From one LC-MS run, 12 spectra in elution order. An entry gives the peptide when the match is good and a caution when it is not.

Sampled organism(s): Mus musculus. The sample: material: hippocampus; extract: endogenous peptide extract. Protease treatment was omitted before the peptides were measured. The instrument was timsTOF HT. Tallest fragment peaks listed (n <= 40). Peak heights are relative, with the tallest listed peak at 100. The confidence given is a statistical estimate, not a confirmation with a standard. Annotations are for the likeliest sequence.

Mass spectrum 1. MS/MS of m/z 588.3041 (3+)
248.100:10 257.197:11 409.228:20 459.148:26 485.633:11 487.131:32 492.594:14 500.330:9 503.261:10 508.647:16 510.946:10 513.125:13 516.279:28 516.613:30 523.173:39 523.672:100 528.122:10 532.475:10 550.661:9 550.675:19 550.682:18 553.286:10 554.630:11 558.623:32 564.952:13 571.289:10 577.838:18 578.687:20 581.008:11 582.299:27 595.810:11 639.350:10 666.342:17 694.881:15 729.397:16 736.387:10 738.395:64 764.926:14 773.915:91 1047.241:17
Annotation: 503.261 (y5+) | 694.881 (y13++) | 738.395 (y14++) | 773.915 (y15++) | 516.279 (y15+++) | 666.342 (b13++) | 729.397 (y14-H2O++) | 582.299 (p-H2O+++) | 516.613 (y15+++ isotope)
Suggested sequence: SEASAKKKDESVARADA
Confidence in the match: high
Not ruled out: none close
Calculated mass: 1761.8857 Da; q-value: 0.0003; Organism: Mus musculus

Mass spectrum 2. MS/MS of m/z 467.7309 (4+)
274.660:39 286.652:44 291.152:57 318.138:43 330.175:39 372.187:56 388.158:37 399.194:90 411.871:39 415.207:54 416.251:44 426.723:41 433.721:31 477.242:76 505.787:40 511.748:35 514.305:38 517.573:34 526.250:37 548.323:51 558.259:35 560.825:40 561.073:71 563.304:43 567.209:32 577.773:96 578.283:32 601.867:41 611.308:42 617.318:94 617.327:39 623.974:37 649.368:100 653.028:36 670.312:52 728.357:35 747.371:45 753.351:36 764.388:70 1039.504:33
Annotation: 548.323 (y5+) | 274.660 (y5++) | 649.368 (y6+) | 764.388 (y7+) | 1039.504 (y10+) | 577.773 (y11++) | 416.251 (b4+) | 617.327 (b6+) | 415.207 (b8++) | 747.371 (y7-NH3+) | 511.748 (y10-NH3++)
Suggested sequence: SIKSNSPDSSTDTSGKRT
Confidence in the match: high
Not ruled out: none close
Calculated mass: 1866.8919 Da; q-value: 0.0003; Organism: Mus musculus

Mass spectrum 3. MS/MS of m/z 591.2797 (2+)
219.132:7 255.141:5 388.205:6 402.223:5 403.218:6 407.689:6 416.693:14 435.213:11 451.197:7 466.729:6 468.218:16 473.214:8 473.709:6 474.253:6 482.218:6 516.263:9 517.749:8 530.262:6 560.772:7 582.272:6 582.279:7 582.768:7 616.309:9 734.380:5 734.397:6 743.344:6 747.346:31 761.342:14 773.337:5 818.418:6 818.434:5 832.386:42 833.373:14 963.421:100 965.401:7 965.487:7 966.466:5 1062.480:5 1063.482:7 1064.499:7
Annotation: 219.132 (y2+) | 734.380 (y8+) | 965.487 (y11+) | 761.342 (b9+) | 832.386 (b10+) | 416.693 (b10++) | 963.421 (b11+) | 482.218 (b11++) | 1062.480 (b12+) | 743.344 (b9-H2O+) | 407.689 (b10-H2O++) | 473.214 (b11-H2O++) | 473.709 (b11-NH3++) | 582.272 (p-H2O++) | 582.768 (p-NH3++)
Suggested sequence: SESGSGKGAAMVT
Confidence in the match: very high
Not ruled out: none close
Calculated mass: 1180.5394 Da; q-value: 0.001; Organism: Mus musculus

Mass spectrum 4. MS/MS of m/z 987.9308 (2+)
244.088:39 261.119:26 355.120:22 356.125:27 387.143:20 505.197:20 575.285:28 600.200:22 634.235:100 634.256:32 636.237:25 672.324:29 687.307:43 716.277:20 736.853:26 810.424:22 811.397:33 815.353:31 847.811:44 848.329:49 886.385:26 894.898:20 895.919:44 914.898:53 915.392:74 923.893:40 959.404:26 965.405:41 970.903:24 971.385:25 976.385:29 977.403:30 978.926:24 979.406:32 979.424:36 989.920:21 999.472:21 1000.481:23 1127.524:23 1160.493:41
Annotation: 261.119 (y2+) | 505.197 (y4+) | 634.235 (y5+) | 848.329 (y7+) | 976.385 (y8+) | 1160.493 (y10+) | 894.898 (y15++) | 959.404 (y16++) | 815.353 (b7+) | 886.385 (b8+) | 999.472 (b9+) | 1127.524 (b10+) | 914.898 (b16++) | 716.277 (y6-NH3+) | 978.926 (p-H2O++) | 979.424 (p-NH3++) | 915.392 (b16++ isotope) | 1000.481 (b9+ isotope)
Suggested sequence: GEEQNKEALQDVEDENQ
Confidence in the match: very high
Not ruled out: none close
Calculated mass: 1973.8450 Da; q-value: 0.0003; Organism: Mus musculus

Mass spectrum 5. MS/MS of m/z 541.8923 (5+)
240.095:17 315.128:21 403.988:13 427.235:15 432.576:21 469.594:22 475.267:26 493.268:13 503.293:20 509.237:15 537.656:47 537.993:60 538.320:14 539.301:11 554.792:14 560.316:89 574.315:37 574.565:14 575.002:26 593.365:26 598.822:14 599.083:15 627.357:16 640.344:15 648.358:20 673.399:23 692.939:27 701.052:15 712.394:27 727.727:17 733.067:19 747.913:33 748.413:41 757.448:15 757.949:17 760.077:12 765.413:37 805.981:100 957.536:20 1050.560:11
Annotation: 593.365 (y9++) | 692.939 (y11++) | 757.448 (y12++) | 805.981 (y13++) | 537.656 (y13+++) | 957.536 (y16++) | 1050.560 (y18++) | 733.067 (y19+++) | 765.413 (y20+++) | 315.128 (b3+) | 509.237 (b5+) | 240.095 (b2-H2O+) | 537.993 (y13+++ isotope) | 757.949 (y12++ isotope)
Suggested sequence: [Acetyl]-SQGPPPGESSEPEAKVLHTKRLYR
Confidence in the match: high
Not ruled out: none close
Calculated mass: 2704.3933 Da; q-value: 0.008; Organism: Mus musculus

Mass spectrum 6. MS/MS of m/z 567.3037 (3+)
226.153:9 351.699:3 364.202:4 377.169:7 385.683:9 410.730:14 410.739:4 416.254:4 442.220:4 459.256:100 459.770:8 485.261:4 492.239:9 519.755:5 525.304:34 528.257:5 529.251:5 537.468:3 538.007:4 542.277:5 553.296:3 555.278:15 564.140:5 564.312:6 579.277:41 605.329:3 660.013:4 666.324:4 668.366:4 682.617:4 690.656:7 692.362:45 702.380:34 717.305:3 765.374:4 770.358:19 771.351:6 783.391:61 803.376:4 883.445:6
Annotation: 492.239 (y4+) | 579.277 (y5+) | 692.362 (y6+) | 410.730 (y7++) | 459.256 (y8++) | 555.278 (b5+) | 668.366 (b6+) | 783.391 (b7+) | 564.312 (y10-H2O++) | 765.374 (b7-H2O+) | 525.304 (int(PKAID))
Suggested sequence: [Acetyl]-SEPKAIDPKLSTTDR
Confidence in the match: very high
Not ruled out: none close
Calculated mass: 1698.8788 Da; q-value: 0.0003; Organism: Mus musculus

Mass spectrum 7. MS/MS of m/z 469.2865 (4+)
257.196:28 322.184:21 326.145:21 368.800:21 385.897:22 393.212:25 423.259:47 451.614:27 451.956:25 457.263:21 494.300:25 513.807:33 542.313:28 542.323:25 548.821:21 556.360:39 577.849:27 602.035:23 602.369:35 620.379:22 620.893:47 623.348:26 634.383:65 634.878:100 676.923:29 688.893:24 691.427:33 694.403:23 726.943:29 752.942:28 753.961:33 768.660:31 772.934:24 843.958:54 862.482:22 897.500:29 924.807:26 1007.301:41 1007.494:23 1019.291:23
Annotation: 423.259 (y3+) | 494.300 (y4+) | 688.893 (y12++) | 752.942 (y13++) | 634.383 (b12++)
Suggested sequence: AGIKKKGERADLIAYLK
Confidence in the match: high
Not ruled out: none close
Calculated mass: 1873.1149 Da; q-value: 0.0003; Organism: Mus musculus

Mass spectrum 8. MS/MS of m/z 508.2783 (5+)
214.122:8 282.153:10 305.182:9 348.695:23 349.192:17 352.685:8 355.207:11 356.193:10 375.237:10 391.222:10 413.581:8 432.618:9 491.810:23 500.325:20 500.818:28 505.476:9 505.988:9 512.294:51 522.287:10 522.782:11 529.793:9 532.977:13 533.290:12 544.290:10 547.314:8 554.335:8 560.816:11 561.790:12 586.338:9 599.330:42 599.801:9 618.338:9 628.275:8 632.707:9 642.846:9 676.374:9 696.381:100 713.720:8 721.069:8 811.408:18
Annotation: 375.237 (y3+) | 512.294 (y4+) | 599.330 (y5+) | 696.381 (y6+) | 348.695 (y6++) | 811.408 (y7+) | 522.287 (b10++) | 586.338 (b11++) | 391.222 (b11+++) | 561.790 (y10-NH3++) | 356.193 (int(NLQ))
Suggested sequence: KAPSGRM[Oxidation]SVLKNLQSLDPSHRIS
Confidence in the match: high
Not ruled out: none close
Calculated mass: 2536.3544 Da; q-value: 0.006; Organism: Mus musculus

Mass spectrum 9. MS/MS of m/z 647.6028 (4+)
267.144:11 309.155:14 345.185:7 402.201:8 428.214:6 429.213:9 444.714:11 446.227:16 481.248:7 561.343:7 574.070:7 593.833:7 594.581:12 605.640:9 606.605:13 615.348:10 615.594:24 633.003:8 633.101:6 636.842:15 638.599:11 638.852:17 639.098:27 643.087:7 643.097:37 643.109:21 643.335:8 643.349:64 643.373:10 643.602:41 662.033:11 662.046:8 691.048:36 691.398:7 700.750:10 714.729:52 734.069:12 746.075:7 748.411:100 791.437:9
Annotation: 561.343 (y14+++) | 662.046 (y17+++) | 691.048 (y18+++) | 714.729 (y19+++) | 748.411 (y20+++) | 615.348 (y22++++) | 446.227 (b4+) | 428.214 (b4-H2O+) | 444.714 (b9-H2O++) | 643.097 (p-H2O++++) | 643.349 (p-NH3++++) | 615.594 (y22++++ isotope) | 643.602 (p-NH3++++ isotope)
Suggested sequence: [Acetyl]-SSKTASTNSIAQARRTVQQLRLE
Confidence in the match: low
Not ruled out: none close

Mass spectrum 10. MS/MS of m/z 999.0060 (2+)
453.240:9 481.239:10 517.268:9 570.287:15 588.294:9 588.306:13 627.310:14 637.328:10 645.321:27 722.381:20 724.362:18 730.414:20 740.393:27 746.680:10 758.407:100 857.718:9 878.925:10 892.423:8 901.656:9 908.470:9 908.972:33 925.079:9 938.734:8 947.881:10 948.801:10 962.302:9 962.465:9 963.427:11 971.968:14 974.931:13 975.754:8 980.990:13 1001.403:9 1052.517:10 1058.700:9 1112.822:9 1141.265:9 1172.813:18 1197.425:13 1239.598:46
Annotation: 453.240 (y4+) | 637.328 (y6+) | 724.362 (y7+) | 1239.598 (y11+) | 517.268 (b6+) | 588.294 (b7+) | 645.321 (b8+) | 758.407 (b9+) | 908.470 (b19++) | 570.287 (b7-H2O+) | 627.310 (b8-H2O+) | 740.393 (b9-H2O+) | 730.414 (a9+)
Suggested sequence: AGISTSAGIPDFRSPSTGLY
Confidence in the match: high
Not ruled out: none close
Calculated mass: 1995.9902 Da; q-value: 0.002; Organism: Mus musculus

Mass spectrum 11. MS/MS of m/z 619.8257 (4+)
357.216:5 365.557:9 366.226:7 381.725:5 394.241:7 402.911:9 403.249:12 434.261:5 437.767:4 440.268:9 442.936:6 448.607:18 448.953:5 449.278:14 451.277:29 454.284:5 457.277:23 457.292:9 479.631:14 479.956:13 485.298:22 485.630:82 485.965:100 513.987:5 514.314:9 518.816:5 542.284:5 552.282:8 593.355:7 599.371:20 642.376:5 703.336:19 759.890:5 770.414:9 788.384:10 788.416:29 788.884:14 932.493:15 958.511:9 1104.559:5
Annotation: 932.493 (y8+) | 552.282 (y10++) | 703.336 (y13++) | 759.890 (y14++) | 788.384 (y15++) | 788.416 (b8+) | 958.511 (b10+) | 770.414 (b8-H2O+) | 788.884 (y15++ isotope)
Suggested sequence: ASKTPVGFIGLGNMGNPMAKNLMK
Confidence in the match: high
Not ruled out: none close
Calculated mass: 2475.2800 Da; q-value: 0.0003; Organism: Mus musculus

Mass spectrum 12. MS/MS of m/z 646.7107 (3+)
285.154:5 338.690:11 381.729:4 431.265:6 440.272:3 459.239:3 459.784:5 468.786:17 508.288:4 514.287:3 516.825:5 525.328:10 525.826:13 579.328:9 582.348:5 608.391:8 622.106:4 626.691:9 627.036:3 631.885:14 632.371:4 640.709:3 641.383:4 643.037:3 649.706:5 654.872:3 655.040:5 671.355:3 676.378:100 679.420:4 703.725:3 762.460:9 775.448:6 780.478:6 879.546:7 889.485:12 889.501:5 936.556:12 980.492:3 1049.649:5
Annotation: 508.288 (y4+) | 579.328 (y5+) | 676.378 (y6+) | 338.690 (y6++) | 775.448 (y7+) | 889.485 (y8+) | 608.391 (b6+) | 679.420 (b7+) | 780.478 (b8+) | 879.546 (b9+) | 440.272 (b9++) | 936.556 (b10+) | 468.786 (b10++) | 1049.649 (b11+) | 525.328 (b11++) | 582.348 (b12++) | 631.885 (b13++) | 762.460 (b8-H2O+) | 381.729 (b8-H2O++) | 431.265 (b9-H2O++) | 459.784 (b10-H2O++) | 640.709 (p-H2O+++) | 285.154 (int(GLN))
Suggested sequence: AARPLVATVGLNVPASVRF
Confidence in the match: very high
Not ruled out: none close
Calculated mass: 1937.1211 Da; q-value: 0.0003; Organism: Mus musculus